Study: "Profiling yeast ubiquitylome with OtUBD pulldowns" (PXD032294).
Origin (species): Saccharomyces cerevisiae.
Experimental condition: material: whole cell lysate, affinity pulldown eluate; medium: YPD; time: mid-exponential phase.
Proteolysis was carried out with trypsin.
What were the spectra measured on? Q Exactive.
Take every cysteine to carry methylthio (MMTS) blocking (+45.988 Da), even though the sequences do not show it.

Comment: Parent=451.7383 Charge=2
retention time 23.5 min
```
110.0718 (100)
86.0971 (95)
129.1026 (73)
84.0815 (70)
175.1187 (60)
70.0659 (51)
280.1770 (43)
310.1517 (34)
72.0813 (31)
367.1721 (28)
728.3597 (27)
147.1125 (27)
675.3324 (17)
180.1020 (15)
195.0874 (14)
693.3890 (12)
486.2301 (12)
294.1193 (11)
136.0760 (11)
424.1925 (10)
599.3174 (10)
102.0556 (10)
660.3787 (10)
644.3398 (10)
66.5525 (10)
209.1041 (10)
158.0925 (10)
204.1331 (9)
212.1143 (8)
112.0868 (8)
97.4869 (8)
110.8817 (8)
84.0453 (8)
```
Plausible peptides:
#1 AREELER: 90%
Monoisotopic mass: 901.4617 Da
Mass error: +0.3 ppm
Backbone bonds with an ion: 4 of 6
Protein match: Serine/threonine-protein kinase GIN4 (GIN4, Q12263)
Residues: 575-581
Species: Saccharomyces cerevisiae
Measured neutral mass: 901.462 Da
Peak assignments:
84.0453 immonium E-H2O
86.0971 immonium L/I
102.0556 immonium E
112.0868 immonium R-NH3
158.0925 y1-NH3
175.1187 y1
486.2301 b4
599.3174 b5
675.3324 y5
728.3597 b6